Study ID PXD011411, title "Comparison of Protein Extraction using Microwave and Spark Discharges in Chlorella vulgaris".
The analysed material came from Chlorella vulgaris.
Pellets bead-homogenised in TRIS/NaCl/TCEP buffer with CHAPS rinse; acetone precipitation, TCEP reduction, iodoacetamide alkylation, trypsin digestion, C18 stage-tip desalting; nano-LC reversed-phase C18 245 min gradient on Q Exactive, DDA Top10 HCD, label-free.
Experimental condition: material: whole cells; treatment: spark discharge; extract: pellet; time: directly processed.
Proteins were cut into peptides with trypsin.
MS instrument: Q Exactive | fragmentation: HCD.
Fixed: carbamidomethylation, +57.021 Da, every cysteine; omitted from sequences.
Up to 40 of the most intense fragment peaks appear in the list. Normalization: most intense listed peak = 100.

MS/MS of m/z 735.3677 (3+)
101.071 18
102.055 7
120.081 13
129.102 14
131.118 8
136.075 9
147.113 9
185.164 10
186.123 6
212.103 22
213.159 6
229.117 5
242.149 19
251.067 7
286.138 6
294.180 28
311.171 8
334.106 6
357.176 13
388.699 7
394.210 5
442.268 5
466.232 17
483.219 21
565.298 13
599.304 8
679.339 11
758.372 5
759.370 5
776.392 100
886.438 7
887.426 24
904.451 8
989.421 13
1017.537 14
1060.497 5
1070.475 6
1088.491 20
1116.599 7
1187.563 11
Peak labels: 147.113: y(1) +K, 294.180: y(2) +F, 466.232: y(4) +GD, 565.298: y(5) +V, 679.339: y(6) +N, 776.392: y(7) +P, 388.699: y(7)++, 904.451: y(8) +Q, 1017.537: y(9) +L, 1116.599: y(10) +V, 242.149: b(3) +AGL, 357.176: b(4) +D, 599.304: b(6) +LE, 989.421: b(10), 1088.491: b(11) +V, 1187.563: b(12) +V, 129.102: y(1)-H2O, 759.370: y(7)-NH3, 886.438: y(8)-H2O, 887.426: y(8)-NH3, 1070.475: b(11)-H2O, 101.071: a(2), 1060.497: a(11), 185.164: VL-CO internal, 212.103: PN internal, 213.159: VL internal, 229.117: LD internal, 286.138: GLD internal, 311.171: PNV internal, 334.106: EGM[Oxidation] internal, 483.219: PNVGD internal, 102.055: immonium E, 120.081: immonium F
Call: AGLDLEGM[Oxidation]EGVVLQPNVGDFK [99%]
PTMs: oxidation on M8
Formula: C96H154N24O33S
Error: -0.8 ppm
Explained intensity: 91%
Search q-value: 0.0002